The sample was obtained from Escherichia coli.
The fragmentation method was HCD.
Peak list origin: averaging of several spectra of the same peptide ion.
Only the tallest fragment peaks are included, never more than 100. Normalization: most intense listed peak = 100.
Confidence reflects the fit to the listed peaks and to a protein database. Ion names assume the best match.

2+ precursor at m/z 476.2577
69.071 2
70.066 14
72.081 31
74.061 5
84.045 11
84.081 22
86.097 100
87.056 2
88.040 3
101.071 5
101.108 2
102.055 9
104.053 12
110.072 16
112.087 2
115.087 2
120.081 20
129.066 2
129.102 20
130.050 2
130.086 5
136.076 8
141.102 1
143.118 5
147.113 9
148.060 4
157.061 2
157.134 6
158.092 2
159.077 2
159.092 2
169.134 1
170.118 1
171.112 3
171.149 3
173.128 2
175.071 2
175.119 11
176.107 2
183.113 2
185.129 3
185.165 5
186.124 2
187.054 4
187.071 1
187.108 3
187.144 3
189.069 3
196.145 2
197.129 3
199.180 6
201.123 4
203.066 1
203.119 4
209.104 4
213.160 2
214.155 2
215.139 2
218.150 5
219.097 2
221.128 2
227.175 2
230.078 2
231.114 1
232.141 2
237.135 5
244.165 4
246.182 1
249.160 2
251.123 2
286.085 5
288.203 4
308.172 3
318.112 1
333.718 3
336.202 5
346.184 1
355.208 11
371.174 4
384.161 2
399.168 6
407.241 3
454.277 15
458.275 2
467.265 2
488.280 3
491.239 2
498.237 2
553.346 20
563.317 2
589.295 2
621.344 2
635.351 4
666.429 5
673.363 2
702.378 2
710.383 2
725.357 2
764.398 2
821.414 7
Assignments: 147.113 (y1); 218.150 (y2); 355.208 (y3); 454.277 (y4); 553.346 (y5); 666.429 (y6); 333.718 (y6(2+)); 286.085 (b3); 399.168 (b4); 498.237 (b5); 129.102 (y1-H2O); 130.086 (y1-NH3); 201.123 (y2-NH3); 187.054 (a2); 371.174 (a4); 157.134 (internal-AL-CO); 185.129 (internal-AL); 185.165 (internal-LV-CO); 209.104 (internal-HA); 213.160 (internal-LV); 237.135 (internal-VH); 308.172 (internal-VHA); 336.202 (internal-VVH); 407.241 (internal-VVHA); 72.081 (Imm-V); 84.081 (Imm-K-NH3); 86.097 (Imm-L/I); 101.108 (Imm-K); 110.072 (Imm-H)
Peptide matches:
* C(pyrocam)AALVVHAK (99%)
Protein: HTH-type transcriptional regulator GalR (galR, P03024)
Organism: Escherichia coli